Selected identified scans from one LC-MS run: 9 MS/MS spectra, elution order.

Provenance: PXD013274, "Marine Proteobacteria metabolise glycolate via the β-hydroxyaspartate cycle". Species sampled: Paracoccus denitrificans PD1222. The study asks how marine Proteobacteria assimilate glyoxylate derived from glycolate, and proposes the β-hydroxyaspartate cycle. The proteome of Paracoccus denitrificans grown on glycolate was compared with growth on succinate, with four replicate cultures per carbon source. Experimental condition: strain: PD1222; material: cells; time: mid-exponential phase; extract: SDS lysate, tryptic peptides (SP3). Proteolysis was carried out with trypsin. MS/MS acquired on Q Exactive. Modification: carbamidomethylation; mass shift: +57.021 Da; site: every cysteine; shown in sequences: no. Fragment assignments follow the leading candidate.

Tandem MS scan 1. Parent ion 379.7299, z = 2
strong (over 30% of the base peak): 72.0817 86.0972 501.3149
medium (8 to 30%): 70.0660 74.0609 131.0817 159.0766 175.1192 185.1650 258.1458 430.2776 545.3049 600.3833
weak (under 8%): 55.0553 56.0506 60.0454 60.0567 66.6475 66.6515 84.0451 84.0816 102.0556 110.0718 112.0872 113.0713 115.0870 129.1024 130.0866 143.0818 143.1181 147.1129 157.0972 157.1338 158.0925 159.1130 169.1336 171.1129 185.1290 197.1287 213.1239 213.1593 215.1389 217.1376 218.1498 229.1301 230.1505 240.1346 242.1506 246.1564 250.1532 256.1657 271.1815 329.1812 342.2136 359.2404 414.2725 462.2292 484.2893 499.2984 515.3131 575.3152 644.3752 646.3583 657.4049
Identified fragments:
72.0817,V immonium
74.0609,a1
86.0972,L/I immonium
112.0872,R-NH3 immonium
115.0870,internal AA-CO
129.1024,internal GV-CO
131.0817,a2
143.0818,internal AA
143.1181,internal VA-CO
157.0972,internal GV
157.1338,internal AL-CO
158.0925,y1-NH3
159.0766,b2
171.1129,internal VA
175.1192,y1
185.1290,internal AL
229.1301,y2-NH3
230.1505,a3
240.1346,b3-H2O
242.1506,internal VAA
246.1564,y2
256.1657,internal AAL
258.1458,b3
329.1812,b4
342.2136,y3-NH3
359.2404,y3
430.2776,y4
484.2893,y5-NH3
501.3149,y5
600.3833,y6
657.4049,y7
ID: TGVAALAR
How sure: confident, 99%
Calculated mass: 757.4446 Da

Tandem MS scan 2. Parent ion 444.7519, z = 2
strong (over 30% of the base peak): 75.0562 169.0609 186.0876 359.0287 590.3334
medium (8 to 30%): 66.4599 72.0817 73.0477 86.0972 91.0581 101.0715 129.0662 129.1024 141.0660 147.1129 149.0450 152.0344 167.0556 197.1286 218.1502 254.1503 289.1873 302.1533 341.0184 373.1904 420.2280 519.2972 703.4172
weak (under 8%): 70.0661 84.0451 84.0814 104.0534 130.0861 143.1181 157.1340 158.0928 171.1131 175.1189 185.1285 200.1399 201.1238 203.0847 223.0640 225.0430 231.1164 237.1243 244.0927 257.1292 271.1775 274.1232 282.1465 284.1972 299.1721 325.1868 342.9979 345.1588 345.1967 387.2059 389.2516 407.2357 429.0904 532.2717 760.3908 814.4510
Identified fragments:
72.0817,V immonium
84.0451,Q-NH3 immonium
84.0814,K-NH3 immonium
86.0972,L/I immonium
101.0715,Q immonium
104.0534,M immonium
129.1024,y1-H2O
130.0861,y1-NH3
143.1181,internal AV-CO
147.1129,y1
157.1340,internal IA-CO
158.0928,a2
169.0609,b2-NH3
171.1131,internal AV
185.1285,internal IA
186.0876,b2
200.1399,y2-H2O
201.1238,y2-NH3
203.0847,internal MA
218.1502,y2
231.1164,internal VM
271.1775,a3
274.1232,internal MAA
282.1465,b3-NH3
284.1972,internal IAV
289.1873,y3
299.1721,b3
302.1533,internal AVM
373.1904,internal AVMA
420.2280,y4
519.2972,y5
590.3334,y6
703.4172,y7
814.4510,y8-NH3
ID: GQIAVMAAK
How sure: confident, 99%
Calculated mass: 887.4899 Da

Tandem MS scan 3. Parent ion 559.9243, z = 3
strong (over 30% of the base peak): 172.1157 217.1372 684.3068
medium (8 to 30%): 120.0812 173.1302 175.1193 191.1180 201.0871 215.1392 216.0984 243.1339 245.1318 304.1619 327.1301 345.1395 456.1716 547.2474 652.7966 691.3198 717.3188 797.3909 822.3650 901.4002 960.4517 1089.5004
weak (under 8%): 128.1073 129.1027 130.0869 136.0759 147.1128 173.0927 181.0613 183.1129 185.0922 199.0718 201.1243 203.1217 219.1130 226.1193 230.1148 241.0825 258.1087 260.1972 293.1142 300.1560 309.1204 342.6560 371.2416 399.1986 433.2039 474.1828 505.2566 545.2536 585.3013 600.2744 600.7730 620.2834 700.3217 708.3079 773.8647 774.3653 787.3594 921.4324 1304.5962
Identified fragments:
136.0759,Y immonium
175.1193,y1
215.1392,internal LE-CO
216.0984,internal SQ
217.1372,a2
230.1148,internal QE-CO
243.1339,internal LE
245.1318,b2
258.1087,internal QE
293.1142,internal EY
304.1619,y2
327.1301,internal ESQ-H2O
342.6560,y5++
345.1395,internal ESQ
399.1986,y6++
433.2039,y3
474.1828,internal ESQE
545.2536,y8++
547.2474,y4
600.2744,y9-H2O++
600.7730,y9-NH3++
652.7966,y10++
684.3068,y5
708.3079,y11-H2O++
717.3188,y11++
773.8647,y12++
774.3653,y12++ iso1
797.3909,y6
960.4517,y7
1089.5004,y8
1304.5962,y10
ID: MLESQEYLHNEER
How sure: confident, 99%
Calculated mass: 1676.7464 Da

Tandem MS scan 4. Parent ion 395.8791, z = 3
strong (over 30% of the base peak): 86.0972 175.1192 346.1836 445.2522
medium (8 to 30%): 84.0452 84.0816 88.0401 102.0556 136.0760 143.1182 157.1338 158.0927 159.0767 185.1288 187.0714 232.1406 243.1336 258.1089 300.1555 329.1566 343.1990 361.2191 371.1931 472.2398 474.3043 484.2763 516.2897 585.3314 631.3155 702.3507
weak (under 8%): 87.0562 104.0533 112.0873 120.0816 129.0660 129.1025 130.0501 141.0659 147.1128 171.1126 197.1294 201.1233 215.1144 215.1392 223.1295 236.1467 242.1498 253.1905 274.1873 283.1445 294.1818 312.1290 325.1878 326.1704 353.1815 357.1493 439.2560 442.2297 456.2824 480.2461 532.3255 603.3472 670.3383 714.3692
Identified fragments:
84.0452,E-H2O immonium
86.0972,L/I immonium
87.0562,N immonium
88.0401,D immonium
102.0556,E immonium
112.0873,R-NH3 immonium
129.0660,internal AG
143.1182,internal AV-CO
157.1338,a2
158.0927,y1-NH3
159.0767,internal GE-CO
171.1126,internal AV
175.1192,y1
185.1288,b2
187.0714,internal GE
215.1144,y2-NH3
215.1392,internal EL-CO
223.1295,y4++
232.1406,y2
242.1498,b3
243.1336,internal EL
258.1089,internal AGE
300.1555,internal GEL
329.1566,y3-NH3
343.1990,a4
346.1836,y3
353.1815,b4-H2O
371.1931,b4
445.2522,y4
456.2824,a5
484.2763,b5
516.2897,y5
631.3155,y6
670.3383,b7
702.3507,y7
ID: LAGELADAVNGR
How sure: confident, 99%
Calculated mass: 1184.6149 Da

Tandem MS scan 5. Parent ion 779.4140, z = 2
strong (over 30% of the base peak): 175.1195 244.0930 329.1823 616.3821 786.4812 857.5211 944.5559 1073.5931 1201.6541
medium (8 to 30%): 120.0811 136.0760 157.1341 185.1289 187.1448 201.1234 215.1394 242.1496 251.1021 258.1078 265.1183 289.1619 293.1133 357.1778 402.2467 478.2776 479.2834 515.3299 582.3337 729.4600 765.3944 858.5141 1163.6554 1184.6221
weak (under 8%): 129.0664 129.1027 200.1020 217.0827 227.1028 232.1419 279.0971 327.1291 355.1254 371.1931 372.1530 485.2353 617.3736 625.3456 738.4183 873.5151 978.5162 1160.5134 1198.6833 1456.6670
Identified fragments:
129.0664,b2
175.1195,y1
187.1448,internal IT-CO
215.1394,internal IT
217.0827,internal ES
242.1496,internal IQ
244.0930,b3
258.1078,internal QE
289.1619,y2
329.1823,a4
357.1778,b4
371.1931,internal IQE
402.2467,y3
485.2353,b5
515.3299,y4
616.3821,y5
729.4600,y6
786.4812,y7
857.5211,y8
944.5559,y9
1073.5931,y10
1184.6221,y11-NH3
1201.6541,y11
ID: AGDIQESAGITILNR
How sure: confident, 99%
Calculated mass: 1556.8158 Da

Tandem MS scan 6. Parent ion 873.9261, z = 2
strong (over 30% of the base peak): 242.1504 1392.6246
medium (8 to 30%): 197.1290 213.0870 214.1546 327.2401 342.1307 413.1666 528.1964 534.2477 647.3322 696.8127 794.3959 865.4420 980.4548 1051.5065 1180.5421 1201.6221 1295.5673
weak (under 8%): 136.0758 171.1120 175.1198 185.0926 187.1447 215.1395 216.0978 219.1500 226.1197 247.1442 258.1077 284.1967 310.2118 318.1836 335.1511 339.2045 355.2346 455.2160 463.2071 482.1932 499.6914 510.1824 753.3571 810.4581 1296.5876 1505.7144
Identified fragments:
171.1120,internal GI
175.1198,y1
185.0926,internal PD-CO
213.0870,internal PD
214.1546,a3
242.1504,b3
258.1077,internal ADA
284.1967,internal GIL
327.2401,a4
335.1511,y2
342.1307,internal PDE
355.2346,b4
413.1666,internal PDEA
455.2160,internal LPDE
463.2071,y3
528.1964,internal PDEAD
534.2477,y4
647.3322,y5
696.8127,y12++
753.3571,y13++
794.3959,y6
865.4420,y7
980.4548,y8
1051.5065,y9
1180.5421,y10
1295.5673,y11
1392.6246,y12
1505.7144,y13
ID: AGILPDEADAFIAQCR
How sure: confident, 99%
Calculated mass: 1745.8407 Da

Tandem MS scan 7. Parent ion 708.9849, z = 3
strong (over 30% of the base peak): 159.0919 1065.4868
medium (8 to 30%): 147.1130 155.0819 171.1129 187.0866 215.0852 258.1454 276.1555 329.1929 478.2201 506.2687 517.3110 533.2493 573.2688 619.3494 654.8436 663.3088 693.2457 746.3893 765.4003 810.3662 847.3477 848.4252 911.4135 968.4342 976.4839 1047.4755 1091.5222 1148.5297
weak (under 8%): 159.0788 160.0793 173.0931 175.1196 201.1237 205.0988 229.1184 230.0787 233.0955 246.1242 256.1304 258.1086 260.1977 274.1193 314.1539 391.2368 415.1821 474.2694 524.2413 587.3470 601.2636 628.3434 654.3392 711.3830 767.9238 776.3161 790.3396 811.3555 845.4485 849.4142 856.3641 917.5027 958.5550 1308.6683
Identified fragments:
147.1130,y1
155.0819,internal PG
159.0788,internal GT
159.0919,W immonium
171.1129,internal GL
205.0988,internal FG
256.1304,internal PGT
258.1454,y2-H2O
274.1193,a2
276.1555,y2
415.1821,internal DEGL
478.2201,y4
524.2413,y10-H2O++
533.2493,y10++
573.2688,a5
601.2636,b5
810.3662,y7
856.3641,b7-H2O
911.4135,y8
968.4342,y9
1047.4755,y10-H2O
1065.4868,y10
ID: WDEGLWSWPGTFGQSDEK
How sure: fairly confident, 90%
Calculated mass: 2123.9225 Da

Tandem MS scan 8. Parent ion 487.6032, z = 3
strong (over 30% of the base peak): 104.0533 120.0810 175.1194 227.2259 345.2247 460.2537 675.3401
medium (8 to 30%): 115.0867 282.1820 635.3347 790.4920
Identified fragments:
104.0533,M immonium
120.0810,F immonium
175.1194,y1
282.1820,internal PAL
345.2247,y3
460.2537,y4
675.3401,y7
ID: FPALLLMGSADIGR
How sure: fairly confident, 90%
Calculated mass: 1459.7857 Da

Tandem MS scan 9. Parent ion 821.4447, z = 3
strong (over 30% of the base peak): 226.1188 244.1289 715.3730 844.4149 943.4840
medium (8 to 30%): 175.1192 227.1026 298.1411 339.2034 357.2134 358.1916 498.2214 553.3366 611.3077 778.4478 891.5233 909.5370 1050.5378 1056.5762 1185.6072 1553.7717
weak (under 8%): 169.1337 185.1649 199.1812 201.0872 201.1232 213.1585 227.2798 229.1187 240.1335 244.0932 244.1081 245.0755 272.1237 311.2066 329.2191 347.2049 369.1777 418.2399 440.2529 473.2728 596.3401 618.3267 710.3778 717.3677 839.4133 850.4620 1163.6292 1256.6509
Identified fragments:
175.1192,y1
185.1649,internal LV-CO
201.0872,internal EA
201.1232,internal SL
213.1585,internal LV
226.1188,b3-H2O
227.1026,internal PE
229.1187,internal VE
240.1335,internal PAA
244.1289,b3
272.1237,internal EAA
298.1411,internal PEA
329.2191,a4
339.2034,b4-H2O
347.2049,y3
357.2134,b4
358.1916,y7++
369.1777,internal PEAA
418.2399,y4
440.2529,internal PAASL
498.2214,internal PEAAE
553.3366,internal PAASLL
596.3401,b7
611.3077,internal PEAAEL
618.3267,y6
715.3730,y7
778.4478,b9-H2O
844.4149,y8
891.5233,b10-H2O
909.5370,b10
943.4840,y9
1056.5762,y10
1185.6072,y11
1256.6509,y12
1553.7717,y15
ID: AATLPAASLLPEAAELVEPAEAATR
How sure: confident, 99%
Calculated mass: 2461.3064 Da